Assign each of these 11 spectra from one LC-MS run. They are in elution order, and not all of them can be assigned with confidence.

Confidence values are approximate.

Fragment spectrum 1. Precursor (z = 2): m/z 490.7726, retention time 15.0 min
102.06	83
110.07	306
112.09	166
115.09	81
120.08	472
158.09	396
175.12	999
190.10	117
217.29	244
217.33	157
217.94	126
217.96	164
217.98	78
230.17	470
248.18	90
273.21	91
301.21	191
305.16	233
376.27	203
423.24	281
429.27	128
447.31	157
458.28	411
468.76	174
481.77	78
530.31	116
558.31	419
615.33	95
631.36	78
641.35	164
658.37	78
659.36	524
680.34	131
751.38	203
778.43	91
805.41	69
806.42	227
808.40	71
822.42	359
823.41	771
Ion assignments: -
Leading candidate: no confident match

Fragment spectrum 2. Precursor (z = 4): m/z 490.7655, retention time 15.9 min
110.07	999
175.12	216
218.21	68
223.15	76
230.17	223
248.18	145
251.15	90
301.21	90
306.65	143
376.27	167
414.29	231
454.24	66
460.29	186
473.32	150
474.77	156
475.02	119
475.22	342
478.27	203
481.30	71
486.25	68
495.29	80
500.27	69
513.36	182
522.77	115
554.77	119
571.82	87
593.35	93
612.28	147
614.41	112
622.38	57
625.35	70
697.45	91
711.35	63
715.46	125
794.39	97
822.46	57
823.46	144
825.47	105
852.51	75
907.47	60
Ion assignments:
y1: 175.12
y4: 475.22
y5: 612.28
y5++: 306.65
y6: 711.35
y9++: 554.77
b1: 301.21
b2: 414.29
b3: 513.36
b4: 614.41
b5: 715.46
b6: 852.51
b7++: 495.29
b9++: 625.35
y7-CH4SO: 794.39
y9-CH4SO++: 522.77
b5-H2O: 697.45
precursor-CH4SO++++: 474.77
int. HL-CO: 223.15
int. HL: 251.15
imm(H): 110.07
tag ion: 230.17
precursor-CH4SO++++ M+1: 475.02
Leading candidate: [TMT6plex]-ALVTTHHLM[Oxidation]VHGNER
How sure: very high
Modifications: a TMT 6/10/11-plex tag on the N-terminus and oxidation on M9; Elemental formula: C81[13C]4H139N26[15N]O24S; Intensity explained: 69%; Protein's organism: Rattus norvegicus; Order taken from the database: L8-M9, G12-E14

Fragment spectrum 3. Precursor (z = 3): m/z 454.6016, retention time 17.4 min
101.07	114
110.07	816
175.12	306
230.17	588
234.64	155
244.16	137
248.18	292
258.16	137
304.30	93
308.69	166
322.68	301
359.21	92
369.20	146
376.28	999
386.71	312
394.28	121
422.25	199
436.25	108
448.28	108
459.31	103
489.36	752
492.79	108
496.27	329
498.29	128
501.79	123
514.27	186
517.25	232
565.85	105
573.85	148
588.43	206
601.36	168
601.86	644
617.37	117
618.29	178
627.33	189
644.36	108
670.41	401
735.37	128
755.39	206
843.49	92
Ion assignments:
y1: 376.28
b1: 359.21
b2++: 258.16
b3: 644.36
b3++: 322.68
b2-NH3: 498.29
b3-NH3: 627.33
tag ion: 230.17
Leading candidate: [TMT6plex]-EREARDK[TMT6plex]
How sure: moderate

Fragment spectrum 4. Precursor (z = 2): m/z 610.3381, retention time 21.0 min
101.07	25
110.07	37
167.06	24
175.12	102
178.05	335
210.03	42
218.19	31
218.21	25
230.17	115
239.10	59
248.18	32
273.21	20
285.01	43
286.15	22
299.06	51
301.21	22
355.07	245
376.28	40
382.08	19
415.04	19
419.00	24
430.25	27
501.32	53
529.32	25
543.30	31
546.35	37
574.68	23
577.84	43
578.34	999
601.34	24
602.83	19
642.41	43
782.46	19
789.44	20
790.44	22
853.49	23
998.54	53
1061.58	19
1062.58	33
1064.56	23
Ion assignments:
y1: 175.12
b1: 301.21
b2: 430.25
b3: 529.32
b4: 642.41
b5: 789.44
y2-NH3: 286.15
b6-CH4SO: 782.46
b7-CH4SO: 853.49
a1: 273.21
a3: 501.32
precursor-CH4SO++: 578.34
precursor-H2O++: 601.34
imm(Q): 101.07
tag ion: 230.17
Leading candidate: [TMT6plex]-AEVLM[Oxidation]GAQR
How sure: high
Modifications: a TMT 6/10/11-plex tag on the N-terminus and oxidation on M5; Elemental formula: C48[13C]4H91N14[15N]O16S; Intensity explained: 54%; Protein's organism: Rattus norvegicus; Order taken from the database: G6-Q8

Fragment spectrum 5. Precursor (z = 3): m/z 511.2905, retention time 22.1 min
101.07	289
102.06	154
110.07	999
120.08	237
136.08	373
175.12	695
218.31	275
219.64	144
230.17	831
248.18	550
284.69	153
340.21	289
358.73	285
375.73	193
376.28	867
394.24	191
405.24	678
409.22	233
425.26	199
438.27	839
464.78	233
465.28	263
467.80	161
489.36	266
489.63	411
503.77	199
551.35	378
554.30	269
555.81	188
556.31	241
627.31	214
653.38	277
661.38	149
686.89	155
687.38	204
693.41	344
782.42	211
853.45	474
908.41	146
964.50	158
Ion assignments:
y1: 175.12
y3: 425.26
y4: 554.30
y5: 653.38
y6: 782.42
y7: 853.45
b2: 438.27
b2++: 219.64
b3: 551.35
b4++: 340.21
b5++: 375.73
y8-NH3: 964.50
imm(Q): 101.07
imm(E): 102.06
imm(H): 110.07
tag ion: 230.17
Leading candidate: [TMT6plex]-AHLQAEVEHLR
How sure: very high
Modifications: a TMT 6/10/11-plex tag on the N-terminus; Elemental formula: C64[13C]4H111N20[15N]O19; Intensity explained: 48%; Order taken from the database: A1-H2, H9-L10

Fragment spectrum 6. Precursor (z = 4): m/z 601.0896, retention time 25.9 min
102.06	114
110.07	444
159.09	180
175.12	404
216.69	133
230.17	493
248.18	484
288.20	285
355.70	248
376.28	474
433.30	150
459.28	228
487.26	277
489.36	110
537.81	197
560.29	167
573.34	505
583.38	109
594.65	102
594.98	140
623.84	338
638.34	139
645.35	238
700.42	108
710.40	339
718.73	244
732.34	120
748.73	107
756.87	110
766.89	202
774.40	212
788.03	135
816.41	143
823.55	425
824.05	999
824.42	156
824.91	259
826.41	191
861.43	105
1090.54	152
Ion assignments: -
Leading candidate: unidentified

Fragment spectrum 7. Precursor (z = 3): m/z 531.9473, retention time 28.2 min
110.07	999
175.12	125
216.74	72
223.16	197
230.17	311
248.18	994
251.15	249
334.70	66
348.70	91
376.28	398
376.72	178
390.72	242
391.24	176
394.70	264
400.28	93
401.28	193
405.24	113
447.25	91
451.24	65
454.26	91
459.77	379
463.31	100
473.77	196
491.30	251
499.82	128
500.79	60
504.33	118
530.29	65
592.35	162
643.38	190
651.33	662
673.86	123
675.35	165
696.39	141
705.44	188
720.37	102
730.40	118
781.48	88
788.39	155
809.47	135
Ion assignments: -
Leading candidate: none found

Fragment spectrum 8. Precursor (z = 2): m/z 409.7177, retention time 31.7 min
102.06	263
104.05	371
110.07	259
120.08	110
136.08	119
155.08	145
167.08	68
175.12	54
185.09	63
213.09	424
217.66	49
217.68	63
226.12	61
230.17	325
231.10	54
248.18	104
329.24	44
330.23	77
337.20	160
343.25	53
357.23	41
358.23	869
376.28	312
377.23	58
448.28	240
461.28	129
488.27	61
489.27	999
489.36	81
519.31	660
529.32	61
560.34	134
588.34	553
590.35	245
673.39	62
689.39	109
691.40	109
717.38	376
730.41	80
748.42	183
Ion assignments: -
Leading candidate: no confident match

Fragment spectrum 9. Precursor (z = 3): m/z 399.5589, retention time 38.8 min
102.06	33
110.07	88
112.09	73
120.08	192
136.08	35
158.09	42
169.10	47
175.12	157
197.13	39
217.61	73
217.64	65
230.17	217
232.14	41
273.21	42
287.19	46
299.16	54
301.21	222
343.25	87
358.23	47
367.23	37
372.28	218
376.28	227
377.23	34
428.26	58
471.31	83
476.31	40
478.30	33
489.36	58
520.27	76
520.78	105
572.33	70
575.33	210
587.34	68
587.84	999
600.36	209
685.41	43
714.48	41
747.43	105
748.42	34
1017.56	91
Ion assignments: -
Leading candidate: no confident match

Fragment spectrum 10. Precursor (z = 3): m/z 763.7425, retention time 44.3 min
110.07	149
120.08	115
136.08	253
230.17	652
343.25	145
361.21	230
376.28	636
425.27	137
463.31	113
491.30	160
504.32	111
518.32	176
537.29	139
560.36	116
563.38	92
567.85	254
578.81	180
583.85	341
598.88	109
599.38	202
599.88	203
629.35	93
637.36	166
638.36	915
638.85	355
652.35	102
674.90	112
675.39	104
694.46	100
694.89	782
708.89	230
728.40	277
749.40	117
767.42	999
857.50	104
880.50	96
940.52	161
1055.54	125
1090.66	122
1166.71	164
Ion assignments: -
Leading candidate: unassigned

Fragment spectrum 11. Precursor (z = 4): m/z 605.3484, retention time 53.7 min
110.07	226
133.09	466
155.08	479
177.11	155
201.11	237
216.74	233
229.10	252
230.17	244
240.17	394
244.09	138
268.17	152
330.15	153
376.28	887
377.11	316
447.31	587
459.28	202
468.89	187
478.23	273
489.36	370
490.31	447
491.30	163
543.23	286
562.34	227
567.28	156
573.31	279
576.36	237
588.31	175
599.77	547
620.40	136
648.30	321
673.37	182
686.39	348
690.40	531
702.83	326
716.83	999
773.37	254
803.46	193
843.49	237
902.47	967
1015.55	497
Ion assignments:
y1: 376.28
y2: 489.36
y3: 620.40
b6: 803.46
tag ion: 230.17
Leading candidate: [TMT6plex]-SLSNATIINEEVLNAMLK[TMT6plex]
How sure: low

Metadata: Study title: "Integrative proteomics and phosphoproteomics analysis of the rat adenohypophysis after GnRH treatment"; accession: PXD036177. Taxonomy: Rattus norvegicus. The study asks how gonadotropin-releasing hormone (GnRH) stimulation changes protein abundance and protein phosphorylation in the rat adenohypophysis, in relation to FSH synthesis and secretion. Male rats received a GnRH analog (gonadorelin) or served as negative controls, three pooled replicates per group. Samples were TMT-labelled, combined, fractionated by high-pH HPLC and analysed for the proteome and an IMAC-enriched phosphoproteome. Sample details: material: adenohypophysis; multiplexed conditions: negative control and GnRH (gonadorelin) treated. Digestion protease: trypsin. Instrument: Q Exactive HF (fragmentation by HCD).